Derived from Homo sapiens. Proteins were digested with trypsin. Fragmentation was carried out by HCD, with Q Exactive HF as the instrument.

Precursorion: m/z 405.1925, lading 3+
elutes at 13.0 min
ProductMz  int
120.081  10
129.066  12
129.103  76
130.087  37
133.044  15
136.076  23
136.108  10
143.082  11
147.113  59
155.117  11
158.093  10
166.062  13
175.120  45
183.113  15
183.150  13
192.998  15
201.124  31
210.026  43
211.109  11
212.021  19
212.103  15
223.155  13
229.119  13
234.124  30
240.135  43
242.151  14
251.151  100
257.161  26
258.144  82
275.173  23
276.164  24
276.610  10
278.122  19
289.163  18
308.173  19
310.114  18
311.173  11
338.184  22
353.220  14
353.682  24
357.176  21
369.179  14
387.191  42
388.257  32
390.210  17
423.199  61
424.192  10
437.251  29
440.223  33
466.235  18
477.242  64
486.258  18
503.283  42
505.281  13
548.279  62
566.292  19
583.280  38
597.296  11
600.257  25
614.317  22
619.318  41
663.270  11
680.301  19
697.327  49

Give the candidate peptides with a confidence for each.
LHGDC[Carbamidomethyl]QDLQK
Match confidence: high, 99%

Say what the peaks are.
{"147.113": "y1", "275.173": "y2", "388.257": "y3", "503.283": "y4", "251.151": "b2", "308.173": "b3", "423.199": "b4", "212.103": "b4^2", "129.103": "y1-H2O", "130.087": "y1-NH3", "257.161": "y2-H2O", "258.144": "y2-NH3", "486.258": "y4-NH3", "614.317": "y5-NH3", "223.155": "a2", "310.114": "internal HGD", "357.176": "internal QDL", "133.044": "imm(C(cam))"}

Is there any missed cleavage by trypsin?
There are none.

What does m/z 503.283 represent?
At m/z 503.283 the ion is y4, which denotes the last 4 residues (DLQK), charge 1+.

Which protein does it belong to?
von Willebrand factor (VWF, P04275), residues 555 to 564.

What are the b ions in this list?
b2, b3 and b4.